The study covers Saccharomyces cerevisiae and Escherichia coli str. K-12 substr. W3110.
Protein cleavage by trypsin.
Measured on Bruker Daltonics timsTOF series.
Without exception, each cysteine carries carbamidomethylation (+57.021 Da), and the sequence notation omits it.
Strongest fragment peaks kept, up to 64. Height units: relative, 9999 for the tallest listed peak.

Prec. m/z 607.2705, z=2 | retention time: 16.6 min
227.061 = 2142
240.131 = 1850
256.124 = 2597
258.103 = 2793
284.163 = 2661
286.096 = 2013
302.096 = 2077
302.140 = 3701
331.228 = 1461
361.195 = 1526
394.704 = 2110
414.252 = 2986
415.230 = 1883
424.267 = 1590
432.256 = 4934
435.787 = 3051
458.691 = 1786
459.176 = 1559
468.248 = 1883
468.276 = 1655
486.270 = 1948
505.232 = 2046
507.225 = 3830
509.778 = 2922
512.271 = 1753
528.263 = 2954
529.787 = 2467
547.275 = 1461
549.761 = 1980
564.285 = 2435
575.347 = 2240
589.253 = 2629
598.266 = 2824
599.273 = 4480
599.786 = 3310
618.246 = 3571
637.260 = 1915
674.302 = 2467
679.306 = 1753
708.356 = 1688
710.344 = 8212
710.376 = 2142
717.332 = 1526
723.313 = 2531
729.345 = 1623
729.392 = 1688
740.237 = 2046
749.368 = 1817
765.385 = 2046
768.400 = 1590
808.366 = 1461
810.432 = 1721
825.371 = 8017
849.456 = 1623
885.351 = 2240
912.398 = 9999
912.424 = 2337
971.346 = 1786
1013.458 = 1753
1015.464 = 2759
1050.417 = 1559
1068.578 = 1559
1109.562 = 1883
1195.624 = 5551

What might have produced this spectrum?
EATSDYDREK (0.99)

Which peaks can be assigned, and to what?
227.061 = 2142 ?
240.131 = 1850 ?
256.124 = 2597 ?
258.103 = 2793 ?
284.163 = 2661 ?
286.096 = 2013 ?
302.096 = 2077 ?
302.140 = 3701 b_3
331.228 = 1461 ?
361.195 = 1526 ?
394.704 = 2110 ?
414.252 = 2986 y_3-H2O
415.230 = 1883 y_3-NH3
424.267 = 1590 ?
432.256 = 4934 y_3
435.787 = 3051 ?
458.691 = 1786 ?
459.176 = 1559 ?
468.248 = 1883 ?
468.276 = 1655 ?
486.270 = 1948 ?
505.232 = 2046 ?
507.225 = 3830 y_8++
509.778 = 2922 ?
512.271 = 1753 ?
528.263 = 2954 ?
529.787 = 2467 ?
547.275 = 1461 y_4
549.761 = 1980 ?
564.285 = 2435 ?
575.347 = 2240 ?
589.253 = 2629 ?
598.266 = 2824 p-H2O++
599.273 = 4480 ?
599.786 = 3310 ?
618.246 = 3571 ?
637.260 = 1915 ?
674.302 = 2467 ?
679.306 = 1753 ?
708.356 = 1688 ?
710.344 = 8212 y_5
710.376 = 2142 ?
717.332 = 1526 ?
723.313 = 2531 ?
729.345 = 1623 ?
729.392 = 1688 ?
740.237 = 2046 ?
749.368 = 1817 ?
765.385 = 2046 ?
768.400 = 1590 ?
808.366 = 1461 ?
810.432 = 1721 ?
825.371 = 8017 y_6
849.456 = 1623 ?
885.351 = 2240 ?
912.398 = 9999 y_7
912.424 = 2337 ?
971.346 = 1786 ?
1013.458 = 1753 y_8
1015.464 = 2759 ?
1050.417 = 1559 b_9-NH3
1068.578 = 1559 ?
1109.562 = 1883 ?
1195.624 = 5551 ?

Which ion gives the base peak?
Ion y_7 is the peak at m/z 912.398: the last 7 residues (SDYDREK), charge 1+.

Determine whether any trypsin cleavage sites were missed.
missed=1; after R8.

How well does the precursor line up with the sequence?
Theoretical m/z = 607.2702, thus error = +0.5 ppm.

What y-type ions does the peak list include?
y3, y4, y5, y6, y7 and y8.